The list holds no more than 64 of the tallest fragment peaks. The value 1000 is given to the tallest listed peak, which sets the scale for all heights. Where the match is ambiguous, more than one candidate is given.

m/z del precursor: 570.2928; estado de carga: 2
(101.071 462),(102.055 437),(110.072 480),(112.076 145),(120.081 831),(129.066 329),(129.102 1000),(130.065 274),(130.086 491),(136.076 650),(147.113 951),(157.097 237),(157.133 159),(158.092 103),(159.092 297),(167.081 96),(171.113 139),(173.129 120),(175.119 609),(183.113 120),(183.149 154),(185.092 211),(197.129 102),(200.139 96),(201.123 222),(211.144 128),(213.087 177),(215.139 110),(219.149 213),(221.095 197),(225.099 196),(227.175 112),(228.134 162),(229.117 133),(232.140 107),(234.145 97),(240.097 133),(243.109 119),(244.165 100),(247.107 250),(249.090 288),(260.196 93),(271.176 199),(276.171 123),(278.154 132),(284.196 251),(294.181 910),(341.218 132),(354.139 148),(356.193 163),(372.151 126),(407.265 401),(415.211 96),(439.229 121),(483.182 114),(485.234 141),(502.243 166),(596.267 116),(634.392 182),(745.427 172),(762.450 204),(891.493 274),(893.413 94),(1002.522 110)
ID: M[Oxidation]TEQNIIFK
Certainty: 99%
Elemental formula: C50H82N12O16S | Theoretical neutral mass: 1138.5692 Da | Precursor error: +1.6 ppm | Explained intensity: 50% | Bond coverage: 6 of 8 | Species: Drosophila melanogaster | Precursor neutral mass: 1138.571 Da | Residues whose order the peaks leave open: M1-T2, N5-I6
Peak labels:
y1-18 129.102
y1 147.113
y2 294.181
imm F 120.081
y1-17 130.086
imm Q 101.071
imm E 102.055
y3 407.265
b2 249.090
y7 891.493
b2-64 185.092
y6 762.450
a2 221.095
y5 634.392
y6-17 745.427
QNI internal 356.193
EQN-18 internal 354.139
EQNI internal 485.234
NII internal 341.218
EQN internal 372.151
y2-18 276.171

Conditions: The sample was taken from Drosophila melanogaster. The digesting enzyme was trypsin. MS/MS on Q Exactive, fragmentation by HCD.